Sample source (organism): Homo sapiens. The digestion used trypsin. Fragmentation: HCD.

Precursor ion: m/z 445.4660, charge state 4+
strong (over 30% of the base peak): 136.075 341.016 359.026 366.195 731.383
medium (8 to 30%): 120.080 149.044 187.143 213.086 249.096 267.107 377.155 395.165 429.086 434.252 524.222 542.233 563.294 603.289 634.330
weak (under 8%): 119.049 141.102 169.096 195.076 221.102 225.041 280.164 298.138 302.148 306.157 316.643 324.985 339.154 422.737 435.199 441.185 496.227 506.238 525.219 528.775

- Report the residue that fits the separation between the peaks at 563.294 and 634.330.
  Observed 71.036, residue mass 71.037, matched to alanine (A).

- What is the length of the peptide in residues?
  Number of residues: 14.

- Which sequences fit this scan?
  EHQFYETLPAEMRK
Chance of being right: 99%
Close rivals: -

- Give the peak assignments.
  120.080 → immonium F
136.075 → immonium Y
141.102 → PA-CO internal
169.096 → PA internal
249.096 → b2-H2O+
267.107 → b2+
298.138 → PAE internal
366.195 → y6++
377.155 → b3-H2O+
395.165 → b3+
422.737 → y7++
434.252 → y3+
524.222 → b4-H2O+
528.775 → y9-H2O++
542.233 → b4+
563.294 → y4+
634.330 → y5+
731.383 → y6+

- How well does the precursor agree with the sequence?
  Using the theoretical m/z of 445.4687, one obtains an error of -6.1 ppm.